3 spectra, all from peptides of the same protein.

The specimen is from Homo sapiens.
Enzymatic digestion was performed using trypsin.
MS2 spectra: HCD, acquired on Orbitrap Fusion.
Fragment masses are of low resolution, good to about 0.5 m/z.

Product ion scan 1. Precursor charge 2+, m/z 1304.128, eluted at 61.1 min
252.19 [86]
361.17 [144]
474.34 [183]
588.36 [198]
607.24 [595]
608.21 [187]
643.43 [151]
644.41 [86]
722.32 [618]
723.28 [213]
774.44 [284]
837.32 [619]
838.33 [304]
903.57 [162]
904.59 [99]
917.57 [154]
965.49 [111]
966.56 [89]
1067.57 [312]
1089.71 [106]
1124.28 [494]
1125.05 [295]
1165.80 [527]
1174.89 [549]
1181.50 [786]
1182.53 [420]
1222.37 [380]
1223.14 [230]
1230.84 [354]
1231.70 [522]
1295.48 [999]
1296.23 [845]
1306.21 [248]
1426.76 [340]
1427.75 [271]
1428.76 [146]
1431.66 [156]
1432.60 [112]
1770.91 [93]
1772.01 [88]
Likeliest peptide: SRFTDDDKTDHLSWEWNLTIK
Estimated probability: 99%
Next best: none
Fragment assignments: 1295.48 = parent-H2O²⁺, 1181.50 = b10, 837.32 = b7, 722.32 = b6, 607.24 = b5, 1124.28 = b18²⁺, 1182.53 = b10+i, 1426.76 = y11, 1067.57 = b17²⁺, 838.33 = b7+i, 774.44 = y6, 1427.75 = y11+i, 723.28 = b6+i, 588.36 = y5, 608.21 = b5+i, 474.34 = y4, 903.57 = y7, 1431.66 = b12, 917.57 = b15²⁺, 361.17 = y3, 1432.60 = b12+i, 965.49 = b8, 1089.71 = y8, 904.59 = y7+i, 1770.91 = y14, 1772.01 = y14+i

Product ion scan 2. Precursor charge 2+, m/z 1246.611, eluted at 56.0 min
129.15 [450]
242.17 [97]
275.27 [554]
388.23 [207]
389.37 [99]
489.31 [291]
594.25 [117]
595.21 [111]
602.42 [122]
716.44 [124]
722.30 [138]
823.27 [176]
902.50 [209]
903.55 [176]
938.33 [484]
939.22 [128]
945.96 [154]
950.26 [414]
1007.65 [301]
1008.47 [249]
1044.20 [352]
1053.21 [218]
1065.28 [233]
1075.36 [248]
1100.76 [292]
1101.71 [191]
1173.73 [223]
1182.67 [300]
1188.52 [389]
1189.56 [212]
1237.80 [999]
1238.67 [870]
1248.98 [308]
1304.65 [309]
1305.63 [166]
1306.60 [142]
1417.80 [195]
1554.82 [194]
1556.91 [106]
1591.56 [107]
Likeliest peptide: FTDDDKTDHLSWEWNLTIKK
Estimated probability: 99%
Next best: none
Fragment assignments: 1237.80 = parent-H2O²⁺, 275.27 = y2, 938.33 = b8, 129.15 = y1-H2O, 950.26 = y15²⁺, 1188.52 = b10, 1304.65 = y10, 1007.65 = y16²⁺, 489.31 = y4, 1075.36 = b9, 1065.28 = y17²⁺, 1053.21 = b17²⁺, 1189.56 = b10+i, 902.50 = y7, 388.23 = y3, 1417.80 = y11, 1554.82 = y12, 823.27 = b7, 1305.63 = y10+i, 945.96 = b15²⁺, 722.30 = b6, 939.22 = b8+i, 716.44 = y6, 602.42 = y5, 594.25 = b5

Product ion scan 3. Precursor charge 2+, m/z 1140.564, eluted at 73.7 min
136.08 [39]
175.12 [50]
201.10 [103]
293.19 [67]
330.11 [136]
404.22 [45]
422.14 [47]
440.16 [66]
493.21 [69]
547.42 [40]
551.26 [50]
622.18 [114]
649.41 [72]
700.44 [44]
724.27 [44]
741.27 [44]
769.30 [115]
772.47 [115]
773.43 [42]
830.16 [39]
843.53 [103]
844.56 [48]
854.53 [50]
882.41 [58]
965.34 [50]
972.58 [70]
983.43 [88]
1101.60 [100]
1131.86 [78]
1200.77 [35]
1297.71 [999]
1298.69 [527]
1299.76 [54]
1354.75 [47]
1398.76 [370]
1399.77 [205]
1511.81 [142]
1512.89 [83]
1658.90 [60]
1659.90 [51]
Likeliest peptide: AEEYEFLTPVEEAPKGMLAR
Estimated probability: 99%
Next best: none
Fragment assignments: 1297.71 = y12, 1298.69 = y12+i, 1398.76 = y13, 1399.77 = y13+i, 1511.81 = y14, 330.11 = b3, 769.30 = b6, 772.47 = y7, 622.18 = b5, 843.53 = y8, 201.10 = b2, 1101.60 = y10, 983.43 = b8, 1512.89 = y14+i, 649.41 = y12²⁺, 972.58 = y9, 493.21 = b4, 1658.90 = y15, 882.41 = b7, 1659.90 = y15+i, 965.34 = b8-H2O, 175.12 = y1, 854.53 = a7, 551.26 = y10²⁺, 844.56 = y8+i, 741.27 = a6, 773.43 = y7+i, 547.42 = y5, 830.16 = y15²⁺, 136.08 = imm Y, 1200.77 = y11

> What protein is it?
Rho GDP-dissociation inhibitor 1 (ARHGDIA, P52565).

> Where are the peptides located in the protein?
AEEYEFLTPVEEAPKGMLAR (153-172), SRFTDDDKTDHLSWEWNLTIK (179-199), FTDDDKTDHLSWEWNLTIKK (181-200).

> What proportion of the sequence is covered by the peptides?
The peptides cover 42 of the 204 residues, i.e. 21%.